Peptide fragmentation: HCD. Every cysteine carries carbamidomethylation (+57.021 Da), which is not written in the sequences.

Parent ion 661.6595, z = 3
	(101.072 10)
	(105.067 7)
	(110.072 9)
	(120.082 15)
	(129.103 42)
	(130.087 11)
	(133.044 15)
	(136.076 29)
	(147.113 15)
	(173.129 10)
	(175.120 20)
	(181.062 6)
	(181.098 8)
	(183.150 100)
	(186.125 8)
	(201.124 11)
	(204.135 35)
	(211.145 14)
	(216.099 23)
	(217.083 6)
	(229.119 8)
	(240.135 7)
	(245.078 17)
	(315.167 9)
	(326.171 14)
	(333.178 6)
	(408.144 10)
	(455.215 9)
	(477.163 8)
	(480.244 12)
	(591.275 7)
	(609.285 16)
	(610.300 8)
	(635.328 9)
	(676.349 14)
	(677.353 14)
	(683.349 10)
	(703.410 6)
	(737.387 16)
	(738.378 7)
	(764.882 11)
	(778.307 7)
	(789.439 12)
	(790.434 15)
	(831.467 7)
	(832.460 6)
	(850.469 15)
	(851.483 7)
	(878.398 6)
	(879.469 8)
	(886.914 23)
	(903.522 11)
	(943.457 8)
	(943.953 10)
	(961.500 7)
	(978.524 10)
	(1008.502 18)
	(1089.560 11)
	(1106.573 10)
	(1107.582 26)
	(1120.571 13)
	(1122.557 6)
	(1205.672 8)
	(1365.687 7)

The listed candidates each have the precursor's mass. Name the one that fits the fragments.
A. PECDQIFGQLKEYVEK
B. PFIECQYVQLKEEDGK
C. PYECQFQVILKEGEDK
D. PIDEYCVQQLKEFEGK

Choice D (PIDEYCVQQLKEFEGK). The b and y ions that match come to 2 for A, 3 for B, 2 for C and 17 for D.

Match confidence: 99%
Ions assigned: 101.072 (Q immonium), 120.082 (F immonium), 129.103 (y(1)-18), 130.087 (y(1)-17), 133.044 (C(cam) immonium), 136.076 (Y immonium), 147.113 (y(1)), 183.150 (a(2)), 186.125 (y(2)-18), 201.124 (internal-ID-28), 204.135 (y(2)), 211.145 (b(2)), 217.083 (internal-DE-28), 229.119 (internal-ID), 245.078 (internal-DE), 315.167 (y(3)-18), 326.171 (b(3)), 333.178 (y(3)), 408.144 (internal-DEY), 455.215 (b(4)), 480.244 (y(4)), 591.275 (y(5)-18), 609.285 (y(5)), 683.349 (y(11)^2), 737.387 (y(6)), 764.882 (y(12)^2), 778.307 (b(6)), 832.460 (y(7)-18), 850.469 (y(7)), 878.398 (y(14)-17^2), 886.914 (y(14)^2), 943.457 (y(15)^2), 943.953 (y(15)^2 iso1), 961.500 (y(8)-17), 978.524 (y(8)), 1089.560 (y(9)-17), 1365.687 (y(11))